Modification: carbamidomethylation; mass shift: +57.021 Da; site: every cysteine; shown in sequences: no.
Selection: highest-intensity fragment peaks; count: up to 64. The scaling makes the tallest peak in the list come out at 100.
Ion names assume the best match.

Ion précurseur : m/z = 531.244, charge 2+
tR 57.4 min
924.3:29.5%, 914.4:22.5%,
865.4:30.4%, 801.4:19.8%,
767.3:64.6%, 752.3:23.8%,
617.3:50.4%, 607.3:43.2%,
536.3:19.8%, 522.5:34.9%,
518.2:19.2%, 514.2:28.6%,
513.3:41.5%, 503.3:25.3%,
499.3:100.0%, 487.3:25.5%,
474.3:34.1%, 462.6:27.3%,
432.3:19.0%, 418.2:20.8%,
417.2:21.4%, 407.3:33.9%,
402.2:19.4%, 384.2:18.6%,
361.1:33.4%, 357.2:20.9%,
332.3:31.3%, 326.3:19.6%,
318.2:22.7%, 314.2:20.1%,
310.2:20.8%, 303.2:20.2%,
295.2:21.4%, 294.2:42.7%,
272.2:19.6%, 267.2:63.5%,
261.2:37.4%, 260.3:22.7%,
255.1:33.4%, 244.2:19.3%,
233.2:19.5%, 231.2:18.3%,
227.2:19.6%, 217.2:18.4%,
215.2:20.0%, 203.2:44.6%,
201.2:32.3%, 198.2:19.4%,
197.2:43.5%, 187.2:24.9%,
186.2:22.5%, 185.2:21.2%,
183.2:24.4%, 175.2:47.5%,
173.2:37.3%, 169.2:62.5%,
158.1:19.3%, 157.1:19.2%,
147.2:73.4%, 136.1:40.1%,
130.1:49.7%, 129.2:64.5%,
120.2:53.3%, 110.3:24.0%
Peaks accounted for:
y(1)+: 147.2
y(6)+: 767.3
y(1)-H2O+: 129.2
a(2)+: 267.2
y(5)+: 607.3
y(2)+: 294.2
prec-H2O++: 522.5
y(3)+: 407.3
y(7)+: 914.4
y(4)+: 536.3
y(6)++: 384.2
Interpretation: M[Oxidation]FCAELFK (prob. 99%)
Modifications: oxidation on M1 | Monoisotopic mass: 1060.4722 Da | Bond coverage: 7 of 7 | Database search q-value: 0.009 | Protein match: Uncharacterized protein (SPN3US_0074, G5DEG7) | Organism: Salmonella phage | Observed mass: 1060.473 Da | Residues whose order the peaks leave open: none

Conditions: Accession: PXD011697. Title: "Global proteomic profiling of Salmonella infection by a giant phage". The biological source of the sample is Salmonella phage SPN3US. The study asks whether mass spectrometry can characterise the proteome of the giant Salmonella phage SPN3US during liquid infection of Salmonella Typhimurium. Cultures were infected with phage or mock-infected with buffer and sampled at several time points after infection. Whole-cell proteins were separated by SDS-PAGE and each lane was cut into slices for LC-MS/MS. The sample: material: cells; medium: M9CA medium with glucose. Digestion enzyme: trypsin. Instrument | Orbitrap Fusion Lumos. MS2 resolution: low (0.5 m/z tolerance).